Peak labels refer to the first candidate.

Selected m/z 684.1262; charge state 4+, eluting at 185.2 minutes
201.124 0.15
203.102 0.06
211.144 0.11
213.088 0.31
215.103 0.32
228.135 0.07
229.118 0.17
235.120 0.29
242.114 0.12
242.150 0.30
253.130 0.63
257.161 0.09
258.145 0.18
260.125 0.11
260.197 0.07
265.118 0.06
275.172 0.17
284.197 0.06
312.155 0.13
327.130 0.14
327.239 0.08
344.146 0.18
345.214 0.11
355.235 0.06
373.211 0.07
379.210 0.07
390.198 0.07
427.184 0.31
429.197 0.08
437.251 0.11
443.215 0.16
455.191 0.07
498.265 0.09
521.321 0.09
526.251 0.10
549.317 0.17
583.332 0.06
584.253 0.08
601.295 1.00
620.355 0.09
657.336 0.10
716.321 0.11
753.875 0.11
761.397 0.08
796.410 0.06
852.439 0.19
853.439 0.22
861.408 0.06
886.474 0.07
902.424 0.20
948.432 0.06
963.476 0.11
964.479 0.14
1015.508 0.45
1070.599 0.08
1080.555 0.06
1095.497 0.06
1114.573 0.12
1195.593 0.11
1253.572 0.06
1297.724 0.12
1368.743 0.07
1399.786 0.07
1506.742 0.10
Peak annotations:
y5: 601.295
y9: 1015.508
b3: 242.150
y8: 902.424
y2-NH3: 258.145
y2: 275.172
internal-DPN: 327.130
internal-VDP: 312.155
y10: 1114.573
y6: 716.321
internal-HVIS: 437.251
y2-H2O: 257.161
a4: 327.239
internal-PNDQ: 455.191
internal-LQH: 379.210
y3: 390.198
internal-GLL: 284.197
b4: 355.235
Peptide: LAGLLQHPDPIVINHVISVDPNDQK isolated at M+1
Confidence in the match: fairly high, 90%
Alternative assignments: nothing close
Explained intensity: 36% | Protein match: SWI/SNF-related matrix-associated actin-dependent regulator of chromatin subfamily D member 2 (SMARCD2, Q92925) | Protein positions: 377-401 | Neutral mass: 2732.476 Da (M+1 peak)

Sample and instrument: The sample derives from Homo sapiens. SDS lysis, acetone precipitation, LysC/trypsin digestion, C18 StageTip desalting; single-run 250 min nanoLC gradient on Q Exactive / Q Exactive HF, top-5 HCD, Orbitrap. Conditions of this sample: material: cell line; strain: CAOV3. Proteins were subjected to digestion with trypsin. The peptide ions were fragmented by HCD.